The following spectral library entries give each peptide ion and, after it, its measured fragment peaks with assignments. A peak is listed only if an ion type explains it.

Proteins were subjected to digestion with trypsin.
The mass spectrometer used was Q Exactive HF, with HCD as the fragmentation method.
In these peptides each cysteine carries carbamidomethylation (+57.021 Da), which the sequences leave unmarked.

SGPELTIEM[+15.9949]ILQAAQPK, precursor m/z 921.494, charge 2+
m/z=1294.74, h=19, assignment=y(12)-CH4SO
m/z=1144.60, h=17, assignment=y(10)
m/z=1080.61, h=20, assignment=y(10)-CH4SO
m/z=755.44, h=17, assignment=y(7)
m/z=642.36, h=17, assignment=y(6)
m/z=567.28, h=27, assignment=b(6)-H2O
m/z=514.30, h=25, assignment=y(5)
m/z=484.24, h=22, assignment=b(5)
m/z=466.23, h=14, assignment=b(5)-H2O
m/z=456.25, h=22, assignment=a(5)
m/z=443.26, h=18, assignment=y(4)
m/z=371.16, h=40, assignment=b(4)
m/z=355.20, h=21, assignment=y(3)-NH3
m/z=354.21, h=16, assignment=y(3)-H2O
m/z=353.15, h=30, assignment=b(4)-H2O
m/z=343.16, h=24, assignment=a(4)
m/z=340.19, h=42, assignment=internal PEL
m/z=284.12, h=25, assignment=internal GPE
m/z=244.17, h=100, assignment=y(2)
m/z=242.11, h=21, assignment=b(3)
m/z=226.16, h=17, assignment=y(2)-H2O
m/z=147.11, h=36, assignment=y(1)
m/z=130.09, h=22, assignment=y(1)-NH3
m/z=129.10, h=50, assignment=y(1)-H2O
m/z=102.06, h=16, assignment=Imm-E
m/z=101.07, h=23, assignment=Imm-Q
Conf.: almost certain, 99%

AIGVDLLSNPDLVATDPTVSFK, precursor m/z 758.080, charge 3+
m/z=1095.57, h=19, assignment=b(11)
m/z=1064.56, h=18, assignment=y(10)
m/z=965.49, h=56, assignment=y(9)
m/z=947.48, h=11, assignment=y(9)-H2O
m/z=894.46, h=35, assignment=y(8)
m/z=883.49, h=12, assignment=b(9)
m/z=865.48, h=10, assignment=b(9)-H2O
m/z=793.41, h=21, assignment=y(7)
m/z=682.41, h=14, assignment=b(7)
m/z=678.38, h=100, assignment=y(6)
m/z=569.33, h=18, assignment=b(6)
m/z=480.28, h=11, assignment=y(4)
m/z=456.25, h=13, assignment=b(5)
m/z=385.21, h=18, assignment=internal IGVD
m/z=381.21, h=37, assignment=y(3)
m/z=341.22, h=10, assignment=b(4)
m/z=326.17, h=19, assignment=internal PDL
m/z=313.22, h=13, assignment=a(4)
m/z=298.18, h=9, assignment=internal PTV
m/z=294.18, h=9, assignment=y(2)
m/z=280.17, h=12, assignment=internal PTV-H2O
m/z=272.12, h=10, assignment=internal GVD
m/z=242.15, h=25, assignment=b(3)
m/z=229.12, h=17, assignment=internal DL
m/z=227.18, h=9, assignment=internal LL
m/z=213.16, h=9, assignment=internal LV
m/z=213.09, h=41, assignment=internal PD
m/z=202.08, h=8, assignment=internal SN
m/z=201.12, h=17, assignment=internal LS
m/z=199.18, h=11, assignment=internal LL-CO
m/z=199.11, h=10, assignment=internal PT
m/z=187.11, h=12, assignment=internal VS
m/z=185.17, h=11, assignment=internal LV-CO
m/z=185.13, h=32, assignment=b(2)
m/z=173.09, h=8, assignment=internal AT
m/z=171.11, h=14, assignment=internal IG
m/z=157.13, h=61, assignment=a(2)
m/z=147.11, h=22, assignment=y(1)
m/z=143.12, h=12, assignment=internal IG-CO
m/z=130.09, h=15, assignment=y(1)-NH3
m/z=129.10, h=31, assignment=y(1)-H2O
m/z=120.08, h=43, assignment=Imm-F
Conf.: almost certain, 99%

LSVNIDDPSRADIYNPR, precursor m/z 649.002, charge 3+
m/z=916.45, h=19, assignment=y(16)^2
m/z=907.94, h=3, assignment=y(16)-NH3^2
m/z=872.93, h=17, assignment=y(15)^2
m/z=848.43, h=3, assignment=y(7)
m/z=823.40, h=35, assignment=y(14)^2
m/z=814.89, h=6, assignment=y(14)-NH3^2
m/z=766.38, h=15, assignment=y(13)^2
m/z=709.84, h=22, assignment=y(12)^2
m/z=662.36, h=13, assignment=y(5)
m/z=652.32, h=18, assignment=y(11)^2
m/z=594.81, h=100, assignment=y(10)^2
m/z=586.30, h=4, assignment=y(10)-NH3^2
m/z=585.80, h=3, assignment=y(10)-H2O^2
m/z=549.28, h=3, assignment=y(4)
m/z=527.26, h=4, assignment=internal PSRAD
m/z=414.23, h=4, assignment=b(4)
m/z=301.15, h=5, assignment=internal SVN
m/z=282.18, h=10, assignment=b(3)-H2O
m/z=272.17, h=7, assignment=y(2)
m/z=255.15, h=9, assignment=y(2)-NH3
m/z=229.12, h=3, assignment=internal ID
m/z=228.13, h=5, assignment=internal NI
m/z=214.12, h=10, assignment=internal VN
m/z=201.12, h=23, assignment=b(2)
m/z=200.14, h=9, assignment=internal NI-CO
m/z=187.11, h=8, assignment=internal SV
m/z=186.12, h=3, assignment=internal VN-CO
m/z=183.11, h=8, assignment=b(2)-H2O
m/z=175.12, h=16, assignment=y(1)
m/z=173.13, h=19, assignment=a(2)
m/z=169.10, h=4, assignment=internal SV-H2O
m/z=159.11, h=11, assignment=internal SV-CO
m/z=158.09, h=3, assignment=y(1)-NH3
m/z=136.08, h=18, assignment=Imm-Y
m/z=112.09, h=3, assignment=Imm-R-NH3
Conf.: almost certain, 99%